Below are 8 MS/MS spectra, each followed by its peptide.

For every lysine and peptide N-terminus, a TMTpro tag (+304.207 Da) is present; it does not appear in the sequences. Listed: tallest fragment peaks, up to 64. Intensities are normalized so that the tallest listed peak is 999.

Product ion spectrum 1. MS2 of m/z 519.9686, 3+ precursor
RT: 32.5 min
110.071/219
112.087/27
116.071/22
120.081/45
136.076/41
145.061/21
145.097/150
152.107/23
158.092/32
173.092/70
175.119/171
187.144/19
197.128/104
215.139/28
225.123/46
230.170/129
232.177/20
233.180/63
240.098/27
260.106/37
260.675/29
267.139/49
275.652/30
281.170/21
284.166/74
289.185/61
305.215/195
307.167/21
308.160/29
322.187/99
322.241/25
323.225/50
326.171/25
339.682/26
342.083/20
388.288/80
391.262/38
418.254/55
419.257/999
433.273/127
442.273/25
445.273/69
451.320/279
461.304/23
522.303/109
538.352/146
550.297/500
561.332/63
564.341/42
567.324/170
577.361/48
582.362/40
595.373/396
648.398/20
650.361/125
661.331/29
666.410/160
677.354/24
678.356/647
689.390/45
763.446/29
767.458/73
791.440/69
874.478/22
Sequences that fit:
#1 NMQLTAGSK	0.99
Calculated monoisotopic mass: 1556.8842 Da | Explained intensity: 68%
Assignments:
110.071/219 <unknown>
112.087/27 <unknown>
116.071/22 <unknown>
120.081/45 <unknown>
136.076/41 <unknown>
145.061/21 <int GS>
145.097/150 <int TA-CO>
152.107/23 <unknown>
158.092/32 <unknown>
173.092/70 <int TA>
175.119/171 <unknown>
187.144/19 <int LT-CO>
197.128/104 <int LT-H2O>
215.139/28 <int LT>
225.123/46 <unknown>
230.170/129 <unknown>
232.177/20 <unknown>
233.180/63 <unknown>
240.098/27 <unknown>
260.106/37 <int MQ>
260.675/29 <y2-H2O^2+>
267.139/49 <unknown>
275.652/30 <unknown>
281.170/21 <unknown>
284.166/74 <unknown>
289.185/61 <y3-H2O^2+>
305.215/195 <intact tag>
307.167/21 <unknown>
308.160/29 <unknown>
322.187/99 <unknown>
322.241/25 <unknown>
323.225/50 <unknown>
326.171/25 <unknown>
339.682/26 <unknown>
342.083/20 <unknown>
388.288/80 <unknown>
391.262/38 <a1>
418.254/55 <unknown>
419.257/999 <b1>
433.273/127 <unknown>
442.273/25 <unknown>
445.273/69 <unknown>
451.320/279 <y1>
461.304/23 <unknown>
522.303/109 <a2>
538.352/146 <y2>
550.297/500 <b2>
561.332/63 <unknown>
564.341/42 <unknown>
567.324/170 <unknown>
577.361/48 <y3-H2O>
582.362/40 <unknown>
595.373/396 <y3>
648.398/20 <y4-H2O>
650.361/125 <a3>
661.331/29 <b3-NH3>
666.410/160 <y4>
677.354/24 <unknown>
678.356/647 <b3>
689.390/45 <unknown>
763.446/29 <a4>
767.458/73 <y5>
791.440/69 <b4>
874.478/22 <b5-H2O>

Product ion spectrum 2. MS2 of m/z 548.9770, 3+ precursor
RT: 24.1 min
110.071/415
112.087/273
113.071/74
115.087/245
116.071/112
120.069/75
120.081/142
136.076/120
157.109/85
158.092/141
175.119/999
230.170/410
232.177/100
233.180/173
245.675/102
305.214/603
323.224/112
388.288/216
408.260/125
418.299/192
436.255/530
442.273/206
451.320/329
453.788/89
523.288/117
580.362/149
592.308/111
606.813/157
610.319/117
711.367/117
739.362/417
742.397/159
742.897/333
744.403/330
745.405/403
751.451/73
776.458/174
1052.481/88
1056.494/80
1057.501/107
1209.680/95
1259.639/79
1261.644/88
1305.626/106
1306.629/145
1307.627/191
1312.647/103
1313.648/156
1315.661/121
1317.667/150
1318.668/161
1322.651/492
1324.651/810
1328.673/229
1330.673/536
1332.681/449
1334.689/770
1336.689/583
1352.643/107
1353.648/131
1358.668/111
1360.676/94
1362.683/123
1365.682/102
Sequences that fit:
#1 MSSEIGREK	0.99
Calculated monoisotopic mass: 1643.9162 Da | Explained intensity: 22%
Assignments:
110.071/415 <unknown>
112.087/273 <imm. R-NH3>
113.071/74 <unknown>
115.087/245 <unknown>
116.071/112 <unknown>
120.069/75 <unknown>
120.081/142 <unknown>
136.076/120 <unknown>
157.109/85 <unknown>
158.092/141 <unknown>
175.119/999 <unknown>
230.170/410 <unknown>
232.177/100 <unknown>
233.180/173 <unknown>
245.675/102 <unknown>
305.214/603 <intact tag>
323.224/112 <unknown>
388.288/216 <unknown>
408.260/125 <a1>
418.299/192 <unknown>
436.255/530 <b1>
442.273/206 <unknown>
451.320/329 <y1>
453.788/89 <y5^2+>
523.288/117 <b2>
580.362/149 <y2>
592.308/111 <b3-H2O>
606.813/157 <unknown>
610.319/117 <b3>
711.367/117 <a4>
739.362/417 <b4>
742.397/159 <unknown>
742.897/333 <unknown>
744.403/330 <unknown>
745.405/403 <unknown>
751.451/73 <unknown>
776.458/174 <y4-NH3>
1052.481/88 <unknown>
1056.494/80 <unknown>
1057.501/107 <unknown>
1209.680/95 <y8>
1259.639/79 <unknown>
1261.644/88 <unknown>
1305.626/106 <unknown>
1306.629/145 <unknown>
1307.627/191 <unknown>
1312.647/103 <unknown>
1313.648/156 <unknown>
1315.661/121 <unknown>
1317.667/150 <unknown>
1318.668/161 <unknown>
1322.651/492 <unknown>
1324.651/810 <unknown>
1328.673/229 <unknown>
1330.673/536 <unknown>
1332.681/449 <unknown>
1334.689/770 <unknown>
1336.689/583 <unknown>
1352.643/107 <unknown>
1353.648/131 <unknown>
1358.668/111 <unknown>
1360.676/94 <unknown>
1362.683/123 <unknown>
1365.682/102 <unknown>

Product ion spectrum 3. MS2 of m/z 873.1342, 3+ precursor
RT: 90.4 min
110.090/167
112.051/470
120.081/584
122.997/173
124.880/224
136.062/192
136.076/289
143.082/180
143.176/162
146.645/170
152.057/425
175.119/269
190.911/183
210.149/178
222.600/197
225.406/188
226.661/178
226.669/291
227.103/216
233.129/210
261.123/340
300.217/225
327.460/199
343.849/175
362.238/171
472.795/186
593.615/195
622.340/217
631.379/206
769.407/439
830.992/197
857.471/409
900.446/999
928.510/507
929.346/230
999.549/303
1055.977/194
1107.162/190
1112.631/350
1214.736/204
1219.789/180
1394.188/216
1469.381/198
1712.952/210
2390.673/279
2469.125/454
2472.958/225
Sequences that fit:
#1 TSEFMPYVVFIAAPELETLR	0.90
Calculated monoisotopic mass: 2616.3834 Da | Explained intensity: 36%
Assignments:
110.090/167 <unknown>
112.051/470 <unknown>
120.081/584 <imm. F>
122.997/173 <unknown>
124.880/224 <unknown>
136.062/192 <unknown>
136.076/289 <imm. Y>
143.082/180 <unknown>
143.176/162 <unknown>
146.645/170 <unknown>
152.057/425 <unknown>
175.119/269 <y1>
190.911/183 <unknown>
210.149/178 <unknown>
222.600/197 <unknown>
225.406/188 <unknown>
226.661/178 <unknown>
226.669/291 <unknown>
227.103/216 <unknown>
233.129/210 <unknown>
261.123/340 <unknown>
300.217/225 <unknown>
327.460/199 <unknown>
343.849/175 <unknown>
362.238/171 <unknown>
472.795/186 <unknown>
593.615/195 <unknown>
622.340/217 <b3>
631.379/206 <y5>
769.407/439 <b4>
830.992/197 <unknown>
857.471/409 <y7>
900.446/999 <b5>
928.510/507 <y8>
929.346/230 <unknown>
999.549/303 <y9>
1055.977/194 <unknown>
1107.162/190 <unknown>
1112.631/350 <y10>
1214.736/204 <unknown>
1219.789/180 <unknown>
1394.188/216 <unknown>
1469.381/198 <unknown>
1712.952/210 <unknown>
2390.673/279 <unknown>
2469.125/454 <unknown>
2472.958/225 <unknown>

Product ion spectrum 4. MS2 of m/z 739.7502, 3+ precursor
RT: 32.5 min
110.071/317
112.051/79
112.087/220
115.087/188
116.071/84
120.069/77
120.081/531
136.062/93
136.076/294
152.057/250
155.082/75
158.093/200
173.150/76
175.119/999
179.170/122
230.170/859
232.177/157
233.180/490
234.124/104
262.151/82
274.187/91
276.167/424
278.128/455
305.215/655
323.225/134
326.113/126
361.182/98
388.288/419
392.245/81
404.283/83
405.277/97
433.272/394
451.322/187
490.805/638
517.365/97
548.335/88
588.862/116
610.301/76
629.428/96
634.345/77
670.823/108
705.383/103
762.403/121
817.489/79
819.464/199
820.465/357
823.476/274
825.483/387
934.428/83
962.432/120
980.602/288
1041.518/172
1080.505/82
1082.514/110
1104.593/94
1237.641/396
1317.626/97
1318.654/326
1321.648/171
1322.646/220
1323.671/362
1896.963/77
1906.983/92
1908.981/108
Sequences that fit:
#1 QKDPVKGMTADD	0.90
Calculated monoisotopic mass: 2216.2293 Da | Explained intensity: 19%
Assignments:
110.071/317 <unknown>
112.051/79 <unknown>
112.087/220 <unknown>
115.087/188 <unknown>
116.071/84 <unknown>
120.069/77 <unknown>
120.081/531 <unknown>
136.062/93 <unknown>
136.076/294 <unknown>
152.057/250 <unknown>
155.082/75 <unknown>
158.093/200 <unknown>
173.150/76 <unknown>
175.119/999 <unknown>
179.170/122 <unknown>
230.170/859 <unknown>
232.177/157 <unknown>
233.180/490 <unknown>
234.124/104 <unknown>
262.151/82 <unknown>
274.187/91 <unknown>
276.167/424 <unknown>
278.128/455 <unknown>
305.215/655 <intact tag>
323.225/134 <unknown>
326.113/126 <unknown>
361.182/98 <unknown>
388.288/419 <unknown>
392.245/81 <unknown>
404.283/83 <unknown>
405.277/97 <a1>
433.272/394 <b1>
451.322/187 <unknown>
490.805/638 <b3^2+>
517.365/97 <unknown>
548.335/88 <unknown>
588.862/116 <b5^2+>
610.301/76 <unknown>
629.428/96 <unknown>
634.345/77 <unknown>
670.823/108 <unknown>
705.383/103 <unknown>
762.403/121 <unknown>
817.489/79 <unknown>
819.464/199 <unknown>
820.465/357 <unknown>
823.476/274 <unknown>
825.483/387 <unknown>
934.428/83 <unknown>
962.432/120 <unknown>
980.602/288 <b3>
1041.518/172 <y7>
1080.505/82 <unknown>
1082.514/110 <unknown>
1104.593/94 <unknown>
1237.641/396 <y9>
1317.626/97 <unknown>
1318.654/326 <unknown>
1321.648/171 <unknown>
1322.646/220 <unknown>
1323.671/362 <unknown>
1896.963/77 <unknown>
1906.983/92 <unknown>
1908.981/108 <unknown>

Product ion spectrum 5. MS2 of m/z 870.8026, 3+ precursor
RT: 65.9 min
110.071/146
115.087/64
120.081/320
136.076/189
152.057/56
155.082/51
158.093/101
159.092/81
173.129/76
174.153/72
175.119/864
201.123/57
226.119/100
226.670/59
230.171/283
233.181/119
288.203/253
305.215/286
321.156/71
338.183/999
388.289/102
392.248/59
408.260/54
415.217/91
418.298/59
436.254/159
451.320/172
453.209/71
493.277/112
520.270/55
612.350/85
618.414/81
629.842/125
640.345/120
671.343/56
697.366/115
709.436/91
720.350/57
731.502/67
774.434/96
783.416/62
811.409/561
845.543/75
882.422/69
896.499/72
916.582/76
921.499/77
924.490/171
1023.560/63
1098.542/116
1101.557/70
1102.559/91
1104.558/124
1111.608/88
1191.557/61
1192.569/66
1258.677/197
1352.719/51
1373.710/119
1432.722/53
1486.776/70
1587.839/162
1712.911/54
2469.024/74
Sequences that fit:
#1 MGFGNLVTLDFPKEDYR	0.99
Calculated monoisotopic mass: 2609.3809 Da | Explained intensity: 63%
Assignments:
110.071/146 <unknown>
115.087/64 <unknown>
120.081/320 <imm. F>
136.076/189 <imm. Y>
152.057/56 <unknown>
155.082/51 <unknown>
158.093/101 <y1-NH3>
159.092/81 <unknown>
173.129/76 <int VT-CO>
174.153/72 <unknown>
175.119/864 <y1>
201.123/57 <int VT>
226.119/100 <unknown>
226.670/59 <unknown>
230.171/283 <unknown>
233.181/119 <unknown>
288.203/253 <unknown>
305.215/286 <intact tag>
321.156/71 <y2-NH3>
338.183/999 <y2>
388.289/102 <unknown>
392.248/59 <unknown>
408.260/54 <a1>
415.217/91 <unknown>
418.298/59 <unknown>
436.254/159 <b1>
451.320/172 <unknown>
453.209/71 <y3>
493.277/112 <b2>
520.270/55 <unknown>
612.350/85 <a3>
618.414/81 <unknown>
629.842/125 <y7^2+>
640.345/120 <b3>
671.343/56 <unknown>
697.366/115 <b4>
709.436/91 <unknown>
720.350/57 <unknown>
731.502/67 <unknown>
774.434/96 <int PKED>
783.416/62 <a5>
811.409/561 <b5>
845.543/75 <unknown>
882.422/69 <unknown>
896.499/72 <a6>
916.582/76 <unknown>
921.499/77 <unknown>
924.490/171 <b6>
1023.560/63 <b7>
1098.542/116 <unknown>
1101.557/70 <unknown>
1102.559/91 <unknown>
1104.558/124 <unknown>
1111.608/88 <y6>
1191.557/61 <unknown>
1192.569/66 <unknown>
1258.677/197 <y7>
1352.719/51 <b10>
1373.710/119 <y8>
1432.722/53 <unknown>
1486.776/70 <y9>
1587.839/162 <y10>
1712.911/54 <unknown>
2469.024/74 <unknown>

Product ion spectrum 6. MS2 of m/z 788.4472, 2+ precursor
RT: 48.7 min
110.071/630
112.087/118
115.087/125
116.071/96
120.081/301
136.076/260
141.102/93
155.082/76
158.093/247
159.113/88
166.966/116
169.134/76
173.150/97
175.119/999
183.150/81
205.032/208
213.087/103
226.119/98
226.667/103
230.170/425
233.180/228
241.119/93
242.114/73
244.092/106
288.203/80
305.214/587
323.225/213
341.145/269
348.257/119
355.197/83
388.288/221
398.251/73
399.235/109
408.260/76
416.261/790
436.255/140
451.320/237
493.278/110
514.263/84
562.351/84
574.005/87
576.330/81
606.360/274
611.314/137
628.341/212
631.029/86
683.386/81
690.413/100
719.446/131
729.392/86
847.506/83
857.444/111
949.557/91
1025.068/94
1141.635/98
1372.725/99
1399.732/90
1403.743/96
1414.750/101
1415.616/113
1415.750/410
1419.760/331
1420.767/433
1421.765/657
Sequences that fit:
#1 MGLIQTPDQLR	0.99
Calculated monoisotopic mass: 1574.8775 Da | Explained intensity: 39%
Assignments:
110.071/630 <unknown>
112.087/118 <imm. R-NH3>
115.087/125 <unknown>
116.071/96 <unknown>
120.081/301 <unknown>
136.076/260 <unknown>
141.102/93 <unknown>
155.082/76 <unknown>
158.093/247 <y1-NH3>
159.113/88 <unknown>
166.966/116 <unknown>
169.134/76 <unknown>
173.150/97 <unknown>
175.119/999 <y1>
183.150/81 <unknown>
205.032/208 <unknown>
213.087/103 <unknown>
226.119/98 <unknown>
226.667/103 <unknown>
230.170/425 <unknown>
233.180/228 <unknown>
241.119/93 <unknown>
242.114/73 <unknown>
244.092/106 <unknown>
288.203/80 <y2>
305.214/587 <intact tag>
323.225/213 <unknown>
341.145/269 <int PDQ>
348.257/119 <unknown>
355.197/83 <unknown>
388.288/221 <unknown>
398.251/73 <y3-H2O>
399.235/109 <y3-NH3>
408.260/76 <a1>
416.261/790 <y3>
436.255/140 <b1>
451.320/237 <unknown>
493.278/110 <b2>
514.263/84 <y4-NH3>
562.351/84 <unknown>
574.005/87 <unknown>
576.330/81 <unknown>
606.360/274 <b3>
611.314/137 <y5-NH3>
628.341/212 <y5>
631.029/86 <unknown>
683.386/81 <unknown>
690.413/100 <unknown>
719.446/131 <b4>
729.392/86 <y6>
847.506/83 <b5>
857.444/111 <y7>
949.557/91 <unknown>
1025.068/94 <unknown>
1141.635/98 <unknown>
1372.725/99 <unknown>
1399.732/90 <unknown>
1403.743/96 <unknown>
1414.750/101 <unknown>
1415.616/113 <unknown>
1415.750/410 <unknown>
1419.760/331 <unknown>
1420.767/433 <unknown>
1421.765/657 <unknown>

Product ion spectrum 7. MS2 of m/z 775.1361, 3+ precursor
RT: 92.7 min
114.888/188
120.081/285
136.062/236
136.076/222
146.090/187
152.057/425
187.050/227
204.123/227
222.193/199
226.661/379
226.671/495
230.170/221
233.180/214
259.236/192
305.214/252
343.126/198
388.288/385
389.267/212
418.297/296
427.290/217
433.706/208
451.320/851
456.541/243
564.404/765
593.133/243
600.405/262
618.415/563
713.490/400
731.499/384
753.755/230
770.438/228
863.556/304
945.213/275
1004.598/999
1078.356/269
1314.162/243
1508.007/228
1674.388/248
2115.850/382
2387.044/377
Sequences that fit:
#1 ILSISADIETIGEILK	0.90
Calculated monoisotopic mass: 2322.3907 Da | Explained intensity: 39%
Assignments:
114.888/188 <unknown>
120.081/285 <unknown>
136.062/236 <unknown>
136.076/222 <unknown>
146.090/187 <unknown>
152.057/425 <unknown>
187.050/227 <unknown>
204.123/227 <unknown>
222.193/199 <unknown>
226.661/379 <unknown>
226.671/495 <unknown>
230.170/221 <unknown>
233.180/214 <unknown>
259.236/192 <unknown>
305.214/252 <intact tag>
343.126/198 <unknown>
388.288/385 <unknown>
389.267/212 <unknown>
418.297/296 <b1>
427.290/217 <unknown>
433.706/208 <unknown>
451.320/851 <y1>
456.541/243 <unknown>
564.404/765 <y2>
593.133/243 <unknown>
600.405/262 <b3-H2O>
618.415/563 <b3>
713.490/400 <b4-H2O>
731.499/384 <b4>
753.755/230 <unknown>
770.438/228 <unknown>
863.556/304 <y5>
945.213/275 <unknown>
1004.598/999 <b7>
1078.356/269 <unknown>
1314.162/243 <unknown>
1508.007/228 <unknown>
1674.388/248 <unknown>
2115.850/382 <unknown>
2387.044/377 <unknown>

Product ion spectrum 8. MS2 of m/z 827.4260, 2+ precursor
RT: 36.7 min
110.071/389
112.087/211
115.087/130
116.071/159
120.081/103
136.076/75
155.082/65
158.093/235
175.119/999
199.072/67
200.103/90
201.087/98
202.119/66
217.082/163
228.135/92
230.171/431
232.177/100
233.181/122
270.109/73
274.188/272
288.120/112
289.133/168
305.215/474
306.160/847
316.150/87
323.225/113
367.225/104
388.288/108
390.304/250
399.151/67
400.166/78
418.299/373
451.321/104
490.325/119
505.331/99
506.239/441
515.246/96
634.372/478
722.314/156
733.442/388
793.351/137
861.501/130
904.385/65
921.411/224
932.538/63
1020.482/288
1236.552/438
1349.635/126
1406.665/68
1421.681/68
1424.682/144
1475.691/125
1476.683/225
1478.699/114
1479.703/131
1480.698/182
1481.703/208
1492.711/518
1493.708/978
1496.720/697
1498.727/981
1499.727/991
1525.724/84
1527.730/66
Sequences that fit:
#1 LSEVQASEAEMR	0.99
Calculated monoisotopic mass: 1652.8364 Da | Explained intensity: 43%
Assignments:
110.071/389 <unknown>
112.087/211 <imm. R-NH3>
115.087/130 <unknown>
116.071/159 <unknown>
120.081/103 <unknown>
136.076/75 <unknown>
155.082/65 <unknown>
158.093/235 <y1-NH3>
175.119/999 <y1>
199.072/67 <unknown>
200.103/90 <unknown>
201.087/98 <unknown>
202.119/66 <unknown>
217.082/163 <unknown>
228.135/92 <unknown>
230.171/431 <unknown>
232.177/100 <unknown>
233.181/122 <unknown>
270.109/73 <int ASE-H2O>
274.188/272 <unknown>
288.120/112 <int ASE>
289.133/168 <y2-NH3>
305.215/474 <intact tag>
306.160/847 <y2>
316.150/87 <int SEV>
323.225/113 <unknown>
367.225/104 <unknown>
388.288/108 <unknown>
390.304/250 <a1>
399.151/67 <unknown>
400.166/78 <unknown>
418.299/373 <b1>
451.321/104 <unknown>
490.325/119 <unknown>
505.331/99 <b2>
506.239/441 <y4>
515.246/96 <unknown>
634.372/478 <b3>
722.314/156 <y6>
733.442/388 <b4>
793.351/137 <y7>
861.501/130 <b5>
904.385/65 <y8-NH3>
921.411/224 <y8>
932.538/63 <b6>
1020.482/288 <y9>
1236.552/438 <y11>
1349.635/126 <unknown>
1406.665/68 <unknown>
1421.681/68 <unknown>
1424.682/144 <unknown>
1475.691/125 <unknown>
1476.683/225 <unknown>
1478.699/114 <unknown>
1479.703/131 <unknown>
1480.698/182 <unknown>
1481.703/208 <unknown>
1492.711/518 <unknown>
1493.708/978 <unknown>
1496.720/697 <unknown>
1498.727/981 <unknown>
1499.727/991 <unknown>
1525.724/84 <unknown>
1527.730/66 <unknown>

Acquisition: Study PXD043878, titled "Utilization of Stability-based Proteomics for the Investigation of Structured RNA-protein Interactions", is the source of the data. Origin (species): Homo sapiens. Sample conditions: strain: LNCaP; material: nuclear lysate. Enzymatic digestion was performed using trypsin. Spectra were recorded on Orbitrap Exploris 480 using HCD fragmentation.